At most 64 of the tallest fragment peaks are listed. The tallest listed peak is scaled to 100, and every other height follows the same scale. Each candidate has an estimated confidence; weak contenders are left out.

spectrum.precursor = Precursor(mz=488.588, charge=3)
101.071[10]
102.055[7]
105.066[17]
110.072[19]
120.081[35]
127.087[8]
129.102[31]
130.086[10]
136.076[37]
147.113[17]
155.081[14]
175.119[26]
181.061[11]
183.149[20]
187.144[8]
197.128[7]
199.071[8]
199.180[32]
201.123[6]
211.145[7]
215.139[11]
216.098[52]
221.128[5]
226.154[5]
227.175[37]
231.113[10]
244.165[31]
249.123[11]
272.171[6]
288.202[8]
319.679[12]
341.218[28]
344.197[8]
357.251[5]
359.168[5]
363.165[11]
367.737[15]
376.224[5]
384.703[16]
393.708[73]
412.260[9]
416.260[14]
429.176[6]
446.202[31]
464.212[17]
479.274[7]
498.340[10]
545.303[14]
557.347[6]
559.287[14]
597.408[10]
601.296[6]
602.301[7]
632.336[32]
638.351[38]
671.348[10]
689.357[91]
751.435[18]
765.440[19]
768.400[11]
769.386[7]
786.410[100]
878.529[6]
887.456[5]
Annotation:
y7	786.410
y6	689.357
y7^2+	393.708
b2	216.098
immonium F	120.081
y5	632.336
b4-H2O	446.202
y1	175.119
b4	464.212
y7-H2O^2+	384.703
y3	416.260
b5-H2O	559.287
int. PG	155.081
y4	545.303
y7-H2O	768.400
int. FT	249.123
int. TI	215.139
b3	363.165
int. FT-H2O	231.113
y6-H2O	671.348
immonium Q	101.071
int. TI-CO	187.144
int. PG-CO	127.087
b2-NH3	199.071
y2	288.202
int. TI-H2O	197.128
immonium E	102.055
y7-NH3	769.386
y8	887.456
int. FT-CO	221.128
Candidate sequences:
#1 SQFTITPGSEQIR (confidence 0.99)
Mods: none; Backbone bonds with an ion: 11 of 12; Protein match: Aconitate hydratase, mitochondrial (Aco2, Q99KI0); Residues: 412-424; Taxon: Mus musculus; Stretches of unproven order: S1-Q2

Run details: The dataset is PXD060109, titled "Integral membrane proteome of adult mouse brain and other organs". The biological source of the sample is Mus musculus. Experimental condition: genotype: wild type; material: forebrain; extract: integral membrane fraction (carbonate-extracted); time: adult. Protein digestion was performed with trypsin.